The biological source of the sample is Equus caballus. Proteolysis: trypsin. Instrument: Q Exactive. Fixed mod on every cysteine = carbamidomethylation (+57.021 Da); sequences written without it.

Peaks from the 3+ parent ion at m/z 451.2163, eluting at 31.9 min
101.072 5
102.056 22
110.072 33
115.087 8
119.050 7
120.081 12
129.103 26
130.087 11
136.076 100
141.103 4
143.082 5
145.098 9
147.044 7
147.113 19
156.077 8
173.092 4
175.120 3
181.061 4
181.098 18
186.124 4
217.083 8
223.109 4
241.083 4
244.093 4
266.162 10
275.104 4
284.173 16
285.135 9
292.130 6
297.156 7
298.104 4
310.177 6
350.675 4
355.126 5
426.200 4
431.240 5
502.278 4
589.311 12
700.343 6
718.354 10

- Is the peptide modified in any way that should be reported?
  No.

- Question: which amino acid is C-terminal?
  Lysine (K).

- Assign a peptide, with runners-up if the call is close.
  YQEGGVESAFHK [0.99]

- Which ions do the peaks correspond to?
  147.113,y1
284.173,y2
431.240,y3
502.278,y4
589.311,y5
718.354,y6
292.130,b2
129.103,y1-H2O
130.087,y1-NH3
266.162,y2-H2O
700.343,y6-H2O
350.675,y6-H2O(2+)
275.104,b2-NH3
217.083,internal-ES
244.093,internal-EGG
285.135,internal-FH
101.072,Q immonium
102.056,E immonium
110.072,H immonium
120.081,F immonium
136.076,Y immonium